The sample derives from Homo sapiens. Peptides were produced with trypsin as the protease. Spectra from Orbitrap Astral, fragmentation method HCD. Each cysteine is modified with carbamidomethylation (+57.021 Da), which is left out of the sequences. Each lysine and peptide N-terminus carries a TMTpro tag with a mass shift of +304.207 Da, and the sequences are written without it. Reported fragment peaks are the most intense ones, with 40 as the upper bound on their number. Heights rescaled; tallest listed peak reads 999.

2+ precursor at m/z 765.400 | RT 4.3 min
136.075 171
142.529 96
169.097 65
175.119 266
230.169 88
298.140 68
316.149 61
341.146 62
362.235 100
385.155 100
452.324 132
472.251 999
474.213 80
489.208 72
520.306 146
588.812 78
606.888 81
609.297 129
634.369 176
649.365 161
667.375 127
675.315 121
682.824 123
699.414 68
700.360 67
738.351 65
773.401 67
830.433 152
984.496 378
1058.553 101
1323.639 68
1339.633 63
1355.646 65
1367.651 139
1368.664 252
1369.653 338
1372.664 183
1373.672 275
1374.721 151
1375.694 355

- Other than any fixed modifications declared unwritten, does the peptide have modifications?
  Nope.

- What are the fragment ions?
  136.08 = immonium Y, 175.12 = y1, 298.14 = internal EPA, 362.24 = b1, 472.25 = y4, 520.31 = b3, 649.37 = b4-H2O, 667.38 = b4, 700.36 = y6, 830.43 = b5, 1058.55 = b7

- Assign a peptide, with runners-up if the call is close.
  - GGTFYVEPAER | 99%